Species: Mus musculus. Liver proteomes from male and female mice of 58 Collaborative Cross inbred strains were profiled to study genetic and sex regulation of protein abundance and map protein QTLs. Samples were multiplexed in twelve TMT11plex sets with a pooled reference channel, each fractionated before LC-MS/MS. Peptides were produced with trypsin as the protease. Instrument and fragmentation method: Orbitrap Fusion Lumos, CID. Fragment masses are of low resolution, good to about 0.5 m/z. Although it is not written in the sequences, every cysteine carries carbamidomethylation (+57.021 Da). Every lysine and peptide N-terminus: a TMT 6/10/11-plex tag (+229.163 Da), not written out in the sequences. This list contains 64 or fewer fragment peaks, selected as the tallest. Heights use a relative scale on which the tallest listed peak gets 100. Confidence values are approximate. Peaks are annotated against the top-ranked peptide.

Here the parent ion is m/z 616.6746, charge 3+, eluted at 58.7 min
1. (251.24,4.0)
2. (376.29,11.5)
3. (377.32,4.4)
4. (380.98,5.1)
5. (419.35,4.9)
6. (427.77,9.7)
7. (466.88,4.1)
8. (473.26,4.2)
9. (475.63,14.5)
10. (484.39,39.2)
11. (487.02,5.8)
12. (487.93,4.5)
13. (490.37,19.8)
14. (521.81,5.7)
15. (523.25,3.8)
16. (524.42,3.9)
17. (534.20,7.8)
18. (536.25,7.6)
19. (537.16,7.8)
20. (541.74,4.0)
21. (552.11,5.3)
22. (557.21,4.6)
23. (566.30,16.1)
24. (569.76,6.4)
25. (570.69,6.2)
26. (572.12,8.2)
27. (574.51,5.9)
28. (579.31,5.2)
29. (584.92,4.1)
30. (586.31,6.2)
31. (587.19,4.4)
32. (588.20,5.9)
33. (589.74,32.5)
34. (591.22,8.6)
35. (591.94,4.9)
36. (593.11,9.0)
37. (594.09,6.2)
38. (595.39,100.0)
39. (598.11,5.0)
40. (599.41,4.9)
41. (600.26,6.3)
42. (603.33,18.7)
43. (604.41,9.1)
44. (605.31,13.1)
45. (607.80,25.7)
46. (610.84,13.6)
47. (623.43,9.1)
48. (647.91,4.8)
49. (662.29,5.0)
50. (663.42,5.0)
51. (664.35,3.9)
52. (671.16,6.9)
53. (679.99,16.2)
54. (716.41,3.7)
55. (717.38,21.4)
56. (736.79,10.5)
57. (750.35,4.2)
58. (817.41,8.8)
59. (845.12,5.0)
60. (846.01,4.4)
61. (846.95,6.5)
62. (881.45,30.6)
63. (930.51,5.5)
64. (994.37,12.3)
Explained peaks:
376.29 → y1
490.37 → y2
603.33 → y3
717.38 → y4
427.77 → y5++
484.39 → y6++
541.74 → y7++
881.45 → b5
994.37 → b6
566.30 → b7++
623.43 → b8++
679.99 → b9++
473.26 → y2-NH3
586.31 → y3-NH3
736.79 → b10++ or y10++
610.84 → parent-H2O+++
604.41 → y3 13C
Matches:
  M[Oxidation]FIEDLHNLNK (0.99)
Monoisotopic mass: 1847.0017 Da
Mass error: +0.1 ppm
Cleavages seen: 7 of 10
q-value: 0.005
From protein: Large ribosomal subunit protein mL51 (Mrpl51, Q9CPY1)
Observed mass: 1847.002 Da